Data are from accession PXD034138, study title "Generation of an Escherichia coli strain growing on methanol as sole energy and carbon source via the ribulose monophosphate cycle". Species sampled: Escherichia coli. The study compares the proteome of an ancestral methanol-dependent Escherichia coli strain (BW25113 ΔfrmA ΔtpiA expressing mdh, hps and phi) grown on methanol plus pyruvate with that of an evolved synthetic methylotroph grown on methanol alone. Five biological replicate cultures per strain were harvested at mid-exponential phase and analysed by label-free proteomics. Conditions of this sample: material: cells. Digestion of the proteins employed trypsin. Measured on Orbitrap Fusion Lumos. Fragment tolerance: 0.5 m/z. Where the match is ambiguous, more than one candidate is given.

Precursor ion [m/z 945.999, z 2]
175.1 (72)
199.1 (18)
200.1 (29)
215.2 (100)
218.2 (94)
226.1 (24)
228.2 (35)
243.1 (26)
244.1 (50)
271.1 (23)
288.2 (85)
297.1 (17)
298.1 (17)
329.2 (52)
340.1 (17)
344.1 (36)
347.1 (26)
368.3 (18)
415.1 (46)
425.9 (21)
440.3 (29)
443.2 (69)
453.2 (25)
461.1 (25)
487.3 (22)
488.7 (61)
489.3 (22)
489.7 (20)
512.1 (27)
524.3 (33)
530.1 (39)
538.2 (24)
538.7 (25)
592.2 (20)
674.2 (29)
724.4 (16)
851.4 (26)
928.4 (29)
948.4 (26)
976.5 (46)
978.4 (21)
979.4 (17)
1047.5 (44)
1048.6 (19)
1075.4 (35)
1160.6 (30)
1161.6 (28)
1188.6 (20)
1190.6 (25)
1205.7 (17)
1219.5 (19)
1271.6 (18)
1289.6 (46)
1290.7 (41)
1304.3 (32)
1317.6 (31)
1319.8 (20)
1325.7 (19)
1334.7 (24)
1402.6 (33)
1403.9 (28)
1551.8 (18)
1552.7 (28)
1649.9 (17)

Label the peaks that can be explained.
215.2 a2
218.2 y2
1317.6 b13
200.1 y2-H2O
851.4 b7
948.4 b8
243.1 b2
347.1 y3
461.1 y4
1190.6 a12
538.2 a5
1325.7 y13
1551.8 y15
340.1 b3

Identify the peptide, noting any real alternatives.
{"ELPPEERPAAGAVINEAK": "99%"}

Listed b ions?
b2, b3, b7, b8 and b13.

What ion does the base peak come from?
The peak at m/z 215.2 is assigned to a2, which represents the first 2 residues (EL), charge 1+, minus CO.